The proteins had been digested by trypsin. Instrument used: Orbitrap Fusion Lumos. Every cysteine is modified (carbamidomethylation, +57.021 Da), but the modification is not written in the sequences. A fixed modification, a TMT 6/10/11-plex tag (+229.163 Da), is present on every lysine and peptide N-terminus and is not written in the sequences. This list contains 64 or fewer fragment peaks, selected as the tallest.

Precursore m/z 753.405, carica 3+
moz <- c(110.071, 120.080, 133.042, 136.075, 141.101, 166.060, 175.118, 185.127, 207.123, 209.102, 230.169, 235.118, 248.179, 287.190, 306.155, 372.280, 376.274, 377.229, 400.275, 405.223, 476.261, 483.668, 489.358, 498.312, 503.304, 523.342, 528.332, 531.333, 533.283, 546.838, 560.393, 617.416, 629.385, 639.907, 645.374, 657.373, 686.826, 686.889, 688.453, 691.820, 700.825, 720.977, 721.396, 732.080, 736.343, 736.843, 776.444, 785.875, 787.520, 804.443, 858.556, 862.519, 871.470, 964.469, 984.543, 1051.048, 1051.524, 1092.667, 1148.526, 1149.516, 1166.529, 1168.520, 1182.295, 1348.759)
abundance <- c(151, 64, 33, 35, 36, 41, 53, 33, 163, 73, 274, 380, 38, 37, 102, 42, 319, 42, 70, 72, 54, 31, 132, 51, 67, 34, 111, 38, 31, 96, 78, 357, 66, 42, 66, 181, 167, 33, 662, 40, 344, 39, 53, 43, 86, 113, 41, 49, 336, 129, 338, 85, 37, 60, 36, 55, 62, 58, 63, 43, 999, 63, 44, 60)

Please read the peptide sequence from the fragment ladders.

From precursor m/z 753.405 and charge 3+, the neutral mass comes to 2257.193 Da.

y ions, from the C-terminus, starting at water plus a proton (19.018):
y1 376.274: +357.256 = K(+229.16)
y2 489.358: +113.084 = L/I
y3 560.393: +71.035 = A
y4 617.416: +57.023 = G
y5 688.453: +71.037 = A
y6 787.520: +99.067 = V
y7 858.556: +71.036 = A
y9 1092.667: +234.111 = tentatively A + Y, or F + S, or H + P, order unknown
From the final y ion to the full peptide (MH+): 1165.53 = an unassigned stretch

b series, reading in from the N-terminus, initial value a proton (1.007):
b1 287.190: +286.183 = G with the terminal +229.16
b2 400.275: +113.085 = L/I
b3 528.332: +128.057 = Q
b4 657.373: +129.041 = E
b5 804.443: +147.070 = F
b6 964.469: +160.026 = C(+57.02)
b8 1166.529: +202.060 = tentatively A + M, or D + S, order unknown

So far the sequence reads GLQEFC(202.060 Da)(234.111 Da)AVAGALK, with masses in place of the unread parts. L is written for L/I.

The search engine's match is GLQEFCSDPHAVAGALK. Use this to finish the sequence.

202.060 Da is SD, whose residues add up to 202.059.
234.111 Da is PH, whose residues add up to 234.112.
The whole peptide comes to 2257.193 Da, against 2257.193 measured.

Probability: 0.99
Assigned peaks: {"110.07": "H immonium", "120.08": "F immonium", "133.04": "C(cam) immonium", "185.13": "internal AL", "207.12": "internal PH-CO", "209.10": "internal HA", "230.17": "whole tag", "235.12": "internal PH", "287.19": "b1", "306.16": "internal PHA", "372.28": "a2", "376.27": "y1", "400.28": "b2", "405.22": "internal PHAV", "476.26": "internal PHAVA", "489.36": "y2", "498.31": "y8++", "528.33": "b3", "533.28": "internal PHAVAG", "546.84": "y9++", "560.39": "y3", "617.42": "y4", "657.37": "b4", "688.45": "y5", "691.82": "b10-H2O++", "700.83": "b10++", "736.34": "b11++", "736.84": "b11++ M+1", "776.44": "a5", "785.88": "b12++", "787.52": "y6", "804.44": "b5", "858.56": "y7", "964.47": "b6", "1092.67": "y9", "1148.53": "b8-H2O", "1166.53": "b8"}